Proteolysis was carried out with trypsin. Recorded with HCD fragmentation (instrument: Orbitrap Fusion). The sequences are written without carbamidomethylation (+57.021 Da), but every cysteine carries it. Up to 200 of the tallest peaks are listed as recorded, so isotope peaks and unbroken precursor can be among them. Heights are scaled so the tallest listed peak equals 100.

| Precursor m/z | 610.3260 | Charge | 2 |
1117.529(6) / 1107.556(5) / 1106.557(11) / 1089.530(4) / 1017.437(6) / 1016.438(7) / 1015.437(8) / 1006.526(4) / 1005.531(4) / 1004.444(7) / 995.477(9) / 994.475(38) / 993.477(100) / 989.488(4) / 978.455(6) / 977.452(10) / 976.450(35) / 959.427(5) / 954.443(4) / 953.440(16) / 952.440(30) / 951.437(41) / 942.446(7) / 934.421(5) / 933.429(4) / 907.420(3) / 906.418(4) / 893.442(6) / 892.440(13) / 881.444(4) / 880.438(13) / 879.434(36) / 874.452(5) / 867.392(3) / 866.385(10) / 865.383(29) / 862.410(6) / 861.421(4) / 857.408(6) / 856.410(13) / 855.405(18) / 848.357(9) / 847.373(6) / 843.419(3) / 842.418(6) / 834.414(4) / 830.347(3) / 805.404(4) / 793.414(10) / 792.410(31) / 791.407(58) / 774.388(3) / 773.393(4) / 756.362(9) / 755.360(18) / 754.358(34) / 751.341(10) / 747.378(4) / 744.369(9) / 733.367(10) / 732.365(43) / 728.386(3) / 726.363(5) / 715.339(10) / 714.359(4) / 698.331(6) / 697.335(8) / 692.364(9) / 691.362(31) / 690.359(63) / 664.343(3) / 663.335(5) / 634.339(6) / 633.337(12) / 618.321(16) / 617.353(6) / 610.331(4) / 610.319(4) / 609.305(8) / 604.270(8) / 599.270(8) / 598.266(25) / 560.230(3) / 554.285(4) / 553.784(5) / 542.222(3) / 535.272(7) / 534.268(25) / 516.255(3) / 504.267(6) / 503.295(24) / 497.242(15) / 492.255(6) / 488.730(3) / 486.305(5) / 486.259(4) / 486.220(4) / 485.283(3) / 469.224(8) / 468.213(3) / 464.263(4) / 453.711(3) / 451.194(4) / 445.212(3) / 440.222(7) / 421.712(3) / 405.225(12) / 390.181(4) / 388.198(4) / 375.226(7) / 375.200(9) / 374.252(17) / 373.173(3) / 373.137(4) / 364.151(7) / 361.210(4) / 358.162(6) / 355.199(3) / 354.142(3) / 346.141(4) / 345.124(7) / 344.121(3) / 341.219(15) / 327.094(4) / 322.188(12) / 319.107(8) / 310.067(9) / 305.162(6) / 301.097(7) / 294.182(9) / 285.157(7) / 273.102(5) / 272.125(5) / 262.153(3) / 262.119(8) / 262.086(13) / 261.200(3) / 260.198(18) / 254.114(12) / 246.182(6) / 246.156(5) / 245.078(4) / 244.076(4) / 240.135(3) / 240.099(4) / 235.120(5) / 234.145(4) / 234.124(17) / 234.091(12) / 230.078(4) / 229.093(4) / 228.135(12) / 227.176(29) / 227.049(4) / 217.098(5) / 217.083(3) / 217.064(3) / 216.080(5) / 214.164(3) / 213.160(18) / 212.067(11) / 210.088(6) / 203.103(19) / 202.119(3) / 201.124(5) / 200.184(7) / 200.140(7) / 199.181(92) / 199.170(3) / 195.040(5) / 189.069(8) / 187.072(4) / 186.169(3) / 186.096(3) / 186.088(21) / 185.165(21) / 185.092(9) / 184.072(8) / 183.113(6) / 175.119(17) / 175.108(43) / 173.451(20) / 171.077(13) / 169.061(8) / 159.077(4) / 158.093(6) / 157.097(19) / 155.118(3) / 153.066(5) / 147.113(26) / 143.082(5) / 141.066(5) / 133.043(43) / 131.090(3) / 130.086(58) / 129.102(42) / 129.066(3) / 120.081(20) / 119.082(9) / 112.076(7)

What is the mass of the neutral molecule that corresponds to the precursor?
In daltons, 1218.637, from (m/z − 1.00728) × 2.

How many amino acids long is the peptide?
10 residues in total.

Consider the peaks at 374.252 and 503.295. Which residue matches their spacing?
A residue mass of 129.043, that of glutamate (E), matches the observed gap of 129.043.

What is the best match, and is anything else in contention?
IINFNDEARK 99%

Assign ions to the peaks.
120.081 (immonium F), 129.102 (y1-H2O), 130.086 (y1-NH3), 131.090 (y1-NH3+i), 147.113 (y1), 199.181 (a2), 200.184 (a2+i), 227.176 (b2), 341.219 (b3), 374.252 (y3), 440.222 (y7^2), 485.283 (y4-H2O), 488.730 (y8-NH3^2), 497.242 (y8^2), 503.295 (y4), 553.784 (y9^2), 554.285 (y9^2+i), 610.331 (precursor^2), 618.321 (y5), 714.359 (y6-H2O), 715.339 (y6-NH3), 732.365 (y6), 733.367 (y6+i), 861.421 (y7-H2O), 862.410 (y7-NH3), 879.434 (y7), 880.438 (y7+i), 881.444 (y7+2i), 976.450 (y8-NH3), 977.452 (y8-NH3+i), 978.455 (y8-NH3+2i), 993.477 (y8), 994.475 (y8+i), 995.477 (y8+2i), 1089.530 (y9-NH3), 1106.557 (y9), 1107.556 (y9+i)
Looks chimeric with: TTCTGVEM(ox)FR/2 at m/z 609.27, with 175.119 (y1), 203.103 (b2), 322.188 (y2), 469.224 (y3), 598.266 (y4), 697.335 (y5), 754.358 (y6), 855.405 (y7), 1015.437 (y8)